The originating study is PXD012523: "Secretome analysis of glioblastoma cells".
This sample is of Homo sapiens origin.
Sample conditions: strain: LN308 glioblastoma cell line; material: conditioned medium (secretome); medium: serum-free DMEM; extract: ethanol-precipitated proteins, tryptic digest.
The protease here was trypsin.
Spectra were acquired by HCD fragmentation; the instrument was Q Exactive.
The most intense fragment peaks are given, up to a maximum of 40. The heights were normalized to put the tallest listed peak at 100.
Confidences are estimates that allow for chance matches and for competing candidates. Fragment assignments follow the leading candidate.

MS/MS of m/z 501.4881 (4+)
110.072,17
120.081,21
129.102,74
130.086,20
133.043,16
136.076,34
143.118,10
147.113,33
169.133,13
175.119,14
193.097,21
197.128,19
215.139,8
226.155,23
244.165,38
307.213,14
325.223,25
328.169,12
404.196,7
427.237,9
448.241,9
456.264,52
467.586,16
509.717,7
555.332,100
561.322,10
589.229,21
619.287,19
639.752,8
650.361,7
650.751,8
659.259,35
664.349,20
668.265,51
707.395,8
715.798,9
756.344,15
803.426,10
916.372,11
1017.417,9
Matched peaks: 147.113 is y1, 244.165 is y2, 404.196 is y3, 619.287 is y5, 756.344 is y6, 916.372 is y7, 1017.417 is y8, 589.229 is y9(2+), 639.752 is y10(2+), 668.265 is y11(2+), 226.155 is b2, 325.223 is b3, 456.264 is b4, 555.332 is b5, 129.102 is y1-H2O, 130.086 is y1-NH3, 659.259 is y11-H2O(2+), 715.798 is y12-H2O(2+), 307.213 is b3-H2O, 169.133 is internal PV-CO, 197.128 is internal PV, 328.169 is internal PVM, 427.237 is internal PVMV, 110.072 is imm H, 133.043 is imm C(cam)
Best hit: KPVMVIGTC(+57.02)TC(+57.02)HTNC(+57.02)PK
How sure: 99%
Modifications: carbamidomethylation on C9, carbamidomethylation on C11 and carbamidomethylation on C15
Formula: C82H139N25O25S4
Share of listed intensity explained: 76%
Protein match: CCN family member 3 (CCN3, P48745)
Protein positions: 323-339
Taxon: Homo sapiens
Observed mass: 2001.923 Da
Order not fixed by the main ion series: K1-P2, T13-N14